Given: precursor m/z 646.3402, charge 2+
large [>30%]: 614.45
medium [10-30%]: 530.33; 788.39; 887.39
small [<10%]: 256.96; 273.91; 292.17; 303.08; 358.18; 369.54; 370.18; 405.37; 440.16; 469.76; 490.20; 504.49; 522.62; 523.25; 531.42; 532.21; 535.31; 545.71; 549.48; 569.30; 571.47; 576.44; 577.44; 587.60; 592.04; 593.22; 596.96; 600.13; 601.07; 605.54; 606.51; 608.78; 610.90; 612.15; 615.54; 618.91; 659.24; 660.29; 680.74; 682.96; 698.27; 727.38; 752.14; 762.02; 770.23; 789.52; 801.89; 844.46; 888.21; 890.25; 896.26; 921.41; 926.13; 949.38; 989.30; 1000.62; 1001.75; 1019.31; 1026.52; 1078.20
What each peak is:
- y5, 530.33
- y6 +E, 659.24
- y7 +E, 788.39
- y8 +V, 887.39
- y9 +L, 1000.62
- b2 +(+57.02)-M(+15.99)S, 292.17
- y5 iso1, 531.42
- y6 iso1, 660.29
- y7 iso1, 789.52
- y8 iso1, 888.21
- y9 iso1, 1001.75
Potential peptides:
1) (+57.02)-M(+15.99)SLVEEGAVKR | moderate, 70%
Measured neutral mass: 1290.666 Da

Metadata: The sample is from Mus musculus. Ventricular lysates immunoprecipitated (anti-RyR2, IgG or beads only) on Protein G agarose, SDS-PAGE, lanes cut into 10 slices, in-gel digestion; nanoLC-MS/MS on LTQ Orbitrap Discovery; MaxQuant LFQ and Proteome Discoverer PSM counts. Conditions of this sample: material: heart ventricle lysate. Peptides were generated by digestion with trypsin. Fragmentation was carried out by CID, with LTQ Orbitrap Discovery as the instrument. The fragment scans are low resolution (about ±0.5 m/z).